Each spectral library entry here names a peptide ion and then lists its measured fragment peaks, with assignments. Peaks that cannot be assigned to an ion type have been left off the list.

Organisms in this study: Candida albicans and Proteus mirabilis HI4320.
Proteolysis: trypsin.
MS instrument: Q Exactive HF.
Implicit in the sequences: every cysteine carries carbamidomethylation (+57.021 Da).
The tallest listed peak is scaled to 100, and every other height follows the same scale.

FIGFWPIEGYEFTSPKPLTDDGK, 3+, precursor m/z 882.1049
120.081[100%] = imm(F)
129.102[21%] = y1-H2O
130.086[5%] = y1-NH3
136.076[19%] = imm(Y)
147.112[6%] = y1
159.091[70%] = imm(W)
177.102[6%] = GF-CO internal
183.149[36%] = PI-CO internal
185.091[8%] = SP internal
186.125[5%] = y2-H2O
193.096[6%] = GY-CO internal
204.134[15%] = y2
205.098[5%] = GF internal
211.144[28%] = PI internal
221.091[5%] = GY internal
226.154[20%] = PK internal
233.165[74%] = a2
261.160[34%] = b2
306.160[9%] = FW-CO internal
318.181[42%] = b3
319.156[6%] = y3
334.152[6%] = FW internal
340.188[21%] = PIE internal
350.132[5%] = EGY internal
391.175[11%] = GFW internal
397.210[6%] = PIEG internal
434.186[7%] = y4
535.235[11%] = y5
542.244[9%] = PLTDD internal
689.317[7%] = PIEGYE internal
745.371[47%] = y7
970.517[19%] = y9
1057.554[6%] = y10
1158.591[10%] = y11
1305.654[8%] = y12
1434.709[7%] = y13
1783.831[8%] = y16
How sure: 99%

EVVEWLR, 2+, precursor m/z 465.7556
159.092[33%] = imm(W)
175.119[76%] = y1
201.123[100%] = a2
211.108[17%] = b2-H2O
229.118[30%] = b2
271.179[15%] = y2-NH3
288.203[22%] = y2
474.281[65%] = y3
585.313[14%] = y4-H2O
603.325[81%] = y4
702.391[57%] = y5
How sure: 99%

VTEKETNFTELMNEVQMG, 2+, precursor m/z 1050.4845
120.082[27%] = imm(F)
173.129[18%] = a2
183.113[33%] = b2-H2O
201.124[31%] = b2
207.080[15%] = y2
312.155[20%] = b3-H2O
317.128[100%] = y3-H2O
318.108[12%] = y3-NH3
325.151[10%] = NEV-H2O internal
335.140[31%] = y3
339.168[10%] = EVQ-H2O internal
343.161[57%] = NEV internal
344.180[13%] = TEL internal
357.176[18%] = EVQ internal
359.175[12%] = LMN internal
375.133[54%] = MNE internal
474.200[21%] = MNEV internal
488.218[30%] = ELMN internal
569.292[14%] = b5-H2O
587.304[37%] = b5
670.337[10%] = b6-H2O
688.353[27%] = b6
802.391[22%] = b7
949.451[12%] = b8
1179.554[31%] = b10
1292.620[18%] = b11
How sure: 99%

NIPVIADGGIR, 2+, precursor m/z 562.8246
158.092[11%] = y1-NH3
175.119[50%] = y1
200.140[100%] = a2
310.213[11%] = IPV internal
402.246[89%] = y4
517.273[17%] = y5
588.309[39%] = y6
701.395[73%] = y7
800.463[23%] = y8
897.514[80%] = y9
How sure: 99%

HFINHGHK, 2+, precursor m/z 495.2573
120.081[15%] = imm(F)
129.103[22%] = y1-H2O
130.087[19%] = y1-NH3
147.113[16%] = y1
167.093[21%] = HG-CO internal
195.088[43%] = HG internal
252.110[12%] = NH internal
257.140[100%] = a2
266.161[23%] = y2-H2O
284.172[23%] = y2
285.135[71%] = b2
309.131[13%] = NHG internal
341.193[19%] = y3
365.194[9%] = INH internal
380.208[28%] = b3-H2O
398.219[8%] = b3
422.214[13%] = INHG internal
460.242[8%] = y4-H2O
478.252[21%] = y4
484.267[12%] = a4
512.263[16%] = b4
575.268[6%] = y5-NH3
592.297[11%] = y5
678.346[11%] = a6
688.350[8%] = y6-NH3
705.382[19%] = y6
706.346[19%] = b6
835.429[6%] = y7-NH3
852.446[18%] = y7
How sure: 99%

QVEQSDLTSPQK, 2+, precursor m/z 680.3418
129.102[37%] = y1-H2O
130.086[17%] = y1-NH3
147.113[29%] = y1
200.140[56%] = a2
210.124[17%] = b2-H2O
211.107[18%] = b2-NH3
228.134[14%] = b2
257.161[8%] = y2-H2O
258.145[21%] = y2-NH3
275.171[12%] = y2
339.167[11%] = b3-H2O
340.152[13%] = b3-NH3
354.215[10%] = y3-H2O
355.197[7%] = y3-NH3
372.224[100%] = y3
459.255[36%] = y4
560.304[17%] = y5
669.286[9%] = b6-H2O
673.386[14%] = y6
782.366[7%] = b7-H2O
788.414[13%] = y7
875.446[22%] = y8
986.486[7%] = y9-NH3
How sure: 99%